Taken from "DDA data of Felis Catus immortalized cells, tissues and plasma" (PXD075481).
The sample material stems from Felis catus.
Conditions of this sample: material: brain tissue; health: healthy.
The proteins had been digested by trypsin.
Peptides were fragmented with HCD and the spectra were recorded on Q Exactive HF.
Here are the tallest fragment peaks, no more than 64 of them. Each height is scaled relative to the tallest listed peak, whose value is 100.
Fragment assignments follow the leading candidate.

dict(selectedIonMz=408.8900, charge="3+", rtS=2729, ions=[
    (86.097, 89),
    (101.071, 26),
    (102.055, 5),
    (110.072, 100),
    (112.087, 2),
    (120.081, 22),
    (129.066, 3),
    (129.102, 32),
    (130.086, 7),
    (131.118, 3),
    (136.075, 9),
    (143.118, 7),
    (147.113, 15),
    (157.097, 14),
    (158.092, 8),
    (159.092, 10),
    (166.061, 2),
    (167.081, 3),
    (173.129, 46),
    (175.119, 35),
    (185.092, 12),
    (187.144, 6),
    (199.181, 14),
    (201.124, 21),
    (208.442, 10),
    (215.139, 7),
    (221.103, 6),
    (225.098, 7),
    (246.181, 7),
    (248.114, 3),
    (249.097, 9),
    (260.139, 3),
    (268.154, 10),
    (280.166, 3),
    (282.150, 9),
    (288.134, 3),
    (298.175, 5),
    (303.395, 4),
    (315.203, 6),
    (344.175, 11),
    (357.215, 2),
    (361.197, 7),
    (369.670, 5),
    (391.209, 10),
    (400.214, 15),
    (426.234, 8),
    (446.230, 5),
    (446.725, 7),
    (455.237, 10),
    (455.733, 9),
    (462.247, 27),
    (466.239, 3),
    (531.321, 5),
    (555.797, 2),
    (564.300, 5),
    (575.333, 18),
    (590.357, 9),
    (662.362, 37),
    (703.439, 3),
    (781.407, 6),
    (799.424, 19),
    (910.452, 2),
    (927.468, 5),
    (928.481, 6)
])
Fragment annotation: y1 at 175.119, y2 at 361.197, y3 at 462.247, y4 at 575.333, y5 at 662.362, y6 at 799.424, y6^2 at 400.214, y7 at 927.468, y9^2 at 564.300, b2 at 185.092, b3 at 298.175, b4 at 426.234, b5^2 at 282.150, y1-17 at 158.092, y2-17 at 344.175, y6-18 at 781.407, y6-18^2 at 391.209, y7-17 at 910.452, y7-18^2 at 455.237, y7-17^2 at 455.733, y9-17^2 at 555.797, b2-18 at 167.081, b3-18 at 280.166, a2 at 157.097, internal SL-28 at 173.129, internal IT-28 at 187.144, internal SL at 201.124, internal IT at 215.139, internal HS at 225.098, internal TW-28 at 260.139, internal TW at 288.134, internal SLQH at 466.239, immonium L/I at 86.097, immonium Q at 101.071, immonium H at 110.072, immonium R-17 at 112.087, immonium W at 159.092
Peptide: PSLQHSITWR
Chance of being right: 99%
PTMs: none
Theoretical neutral mass: 1223.6411 Da
Error: +5.8 ppm
Explained intensity: 74%
Cleavages seen: 9 of 9
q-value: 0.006
Species: Felis catus
Termini: one end was not made by the enzyme
Order not shown by the fragments: none